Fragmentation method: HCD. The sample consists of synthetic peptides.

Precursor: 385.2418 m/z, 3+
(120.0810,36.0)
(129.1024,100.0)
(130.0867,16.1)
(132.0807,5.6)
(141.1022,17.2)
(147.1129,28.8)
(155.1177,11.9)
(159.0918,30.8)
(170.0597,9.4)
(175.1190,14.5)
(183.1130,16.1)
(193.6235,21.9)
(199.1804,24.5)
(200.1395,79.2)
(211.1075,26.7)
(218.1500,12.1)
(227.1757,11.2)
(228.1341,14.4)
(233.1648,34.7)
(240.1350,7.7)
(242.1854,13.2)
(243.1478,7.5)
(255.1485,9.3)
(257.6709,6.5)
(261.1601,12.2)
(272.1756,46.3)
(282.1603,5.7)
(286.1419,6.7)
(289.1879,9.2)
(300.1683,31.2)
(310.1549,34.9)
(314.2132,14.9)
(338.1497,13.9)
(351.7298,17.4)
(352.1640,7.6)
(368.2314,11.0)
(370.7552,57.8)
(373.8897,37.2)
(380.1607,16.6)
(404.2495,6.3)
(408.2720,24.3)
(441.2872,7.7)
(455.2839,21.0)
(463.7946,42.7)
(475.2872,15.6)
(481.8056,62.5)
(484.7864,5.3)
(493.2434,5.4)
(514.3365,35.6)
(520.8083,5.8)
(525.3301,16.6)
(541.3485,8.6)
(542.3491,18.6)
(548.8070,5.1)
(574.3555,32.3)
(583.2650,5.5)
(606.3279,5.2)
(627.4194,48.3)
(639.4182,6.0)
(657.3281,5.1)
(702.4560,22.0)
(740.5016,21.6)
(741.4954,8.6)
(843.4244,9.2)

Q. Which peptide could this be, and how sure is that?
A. NIWIIKPAAK - 99%

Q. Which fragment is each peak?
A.
  129.1024 y1-H2O+
  130.0867 y1-NH3+
  147.1129 y1+
  159.0918 Imm-W
  193.6235 y4++
  200.1395 a2+
  211.1075 b2-NH3+
  218.1500 y2+
  228.1341 b2+
  240.1350 internal PAA
  257.6709 y5++
  289.1879 y3+
  314.2132 y6++
  368.2314 y4-H2O+
  370.7552 y7++
  455.2839 y8-NH3++
  463.7946 y8++
  514.3365 y5+
  541.3485 internal WIIK
  627.4194 y6+
  740.5016 y7+

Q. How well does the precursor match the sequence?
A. +1.4 ppm, based on a calculated m/z of 385.2412.

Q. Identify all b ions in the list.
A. b2.

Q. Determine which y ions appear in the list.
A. y1, y2, y3, y4, y5, y6, y7 and y8.